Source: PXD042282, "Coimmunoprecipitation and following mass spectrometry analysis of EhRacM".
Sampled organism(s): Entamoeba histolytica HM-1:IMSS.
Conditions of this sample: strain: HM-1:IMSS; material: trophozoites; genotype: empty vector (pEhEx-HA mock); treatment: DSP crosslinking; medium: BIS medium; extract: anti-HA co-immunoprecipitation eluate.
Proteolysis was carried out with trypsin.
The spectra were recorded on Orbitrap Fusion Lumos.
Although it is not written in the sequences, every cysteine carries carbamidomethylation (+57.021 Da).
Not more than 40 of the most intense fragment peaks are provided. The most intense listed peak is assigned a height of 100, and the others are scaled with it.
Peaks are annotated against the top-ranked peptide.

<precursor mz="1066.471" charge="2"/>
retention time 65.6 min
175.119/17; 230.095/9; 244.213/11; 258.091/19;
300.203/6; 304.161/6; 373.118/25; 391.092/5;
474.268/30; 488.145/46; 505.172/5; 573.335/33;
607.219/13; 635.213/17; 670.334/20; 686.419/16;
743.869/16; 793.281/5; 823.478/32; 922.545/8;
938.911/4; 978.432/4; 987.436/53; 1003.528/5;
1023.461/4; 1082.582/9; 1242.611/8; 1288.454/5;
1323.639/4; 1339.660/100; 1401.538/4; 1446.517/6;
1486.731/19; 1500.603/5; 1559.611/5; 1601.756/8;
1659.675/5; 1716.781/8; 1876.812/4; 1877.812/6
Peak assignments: 175.119 is y1 +R, 304.161 is y2 +E, 474.268 is y4 +GL, 573.335 is y5 +V, 686.419 is y6 +I, 823.478 is y7 +H, 922.545 is y8 +V, 1082.582 is y9 +C, 1242.611 is y10 +C, 1339.660 is y11 +P, 670.334 is y11 2+, 1486.731 is y12 +F, 743.869 is y12 2+, 1601.756 is y13 +D, 1716.781 is y14 +D, 1876.812 is y15 +C, 938.911 is y15 2+, 987.436 is y16 2+ +P, 793.281 is b7, 1446.517 is b12, 1559.611 is b13 +I, 978.432 is y16-H2O 2+, 230.095 is int. PC-CO, 258.091 is int. PC, 373.118 is int. PCD, 391.092 is int. CDD, 488.145 is int. PCDD, 635.213 is int. PCDDF, 1877.812 is y15 isotope
Best match: SAPCDDFPCCVHIVGLER
Confidence in the match: secure
Also possible: -
Formula: C89H138N26O29S3
Monoisotopic mass: 2130.9285 Da
Intensity explained: 89%
Backbone bonds with an ion: 15 of 17
Source protein: Ribosomal protein L10, putative (EHI_044810, C4LTA0)
Order not shown by the fragments: S1-A2, G15-L16